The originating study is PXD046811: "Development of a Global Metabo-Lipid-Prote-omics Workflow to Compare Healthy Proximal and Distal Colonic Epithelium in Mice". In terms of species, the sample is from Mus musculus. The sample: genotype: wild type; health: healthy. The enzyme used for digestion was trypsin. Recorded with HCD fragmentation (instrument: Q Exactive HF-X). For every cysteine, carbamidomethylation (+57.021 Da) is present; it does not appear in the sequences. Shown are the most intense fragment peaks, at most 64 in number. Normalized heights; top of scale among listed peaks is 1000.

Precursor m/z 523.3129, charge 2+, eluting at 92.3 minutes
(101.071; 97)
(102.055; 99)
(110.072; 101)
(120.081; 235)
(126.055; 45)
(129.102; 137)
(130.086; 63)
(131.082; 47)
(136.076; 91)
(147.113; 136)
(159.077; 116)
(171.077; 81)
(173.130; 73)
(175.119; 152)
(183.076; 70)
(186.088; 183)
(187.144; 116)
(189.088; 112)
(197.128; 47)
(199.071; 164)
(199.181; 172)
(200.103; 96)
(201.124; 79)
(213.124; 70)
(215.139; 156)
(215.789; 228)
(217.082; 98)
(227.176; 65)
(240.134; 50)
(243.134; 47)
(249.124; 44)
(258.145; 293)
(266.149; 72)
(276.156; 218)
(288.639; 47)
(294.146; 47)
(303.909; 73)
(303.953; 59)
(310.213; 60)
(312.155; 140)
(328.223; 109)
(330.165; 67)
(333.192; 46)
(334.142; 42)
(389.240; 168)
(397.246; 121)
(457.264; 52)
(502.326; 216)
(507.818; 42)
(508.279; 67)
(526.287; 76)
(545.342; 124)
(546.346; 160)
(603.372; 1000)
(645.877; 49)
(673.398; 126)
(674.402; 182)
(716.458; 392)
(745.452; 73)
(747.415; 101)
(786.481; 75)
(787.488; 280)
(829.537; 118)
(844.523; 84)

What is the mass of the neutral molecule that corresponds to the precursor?
A neutral mass of 1044.611 Da follows from (m/z − 1.00728) × 2.

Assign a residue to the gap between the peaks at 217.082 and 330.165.
Subtraction gives 113.083, which matches the residue mass of leucine or isoleucine (L/I) (113.084).

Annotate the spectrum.
y1 +K 147.113
y2 +E 276.156
y3 +I 389.240
y4 +L 502.326
y5 +T 603.372
y6 +I 716.458
y7 +L 829.537
b2 +ES 217.082
b3 +L 330.165
y1-H2O 129.102
y1-NH3 130.086
y2-H2O 258.145
b2-H2O 199.071
b3-H2O 312.155
b5-H2O 526.287
a1 102.055
a2 189.088
int. SL-CO 173.130
int. IT-CO 187.144
int. IT-H2O 197.128
int. LI-CO 199.181
int. SL 201.124
int. IT 215.139
int. LI 227.176
int. IE 243.134
int. LIT-H2O 310.213
int. LIT 328.223
int. TLIE 457.264

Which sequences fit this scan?
ESLITLIEK - 99%

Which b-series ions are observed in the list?
b2 and b3.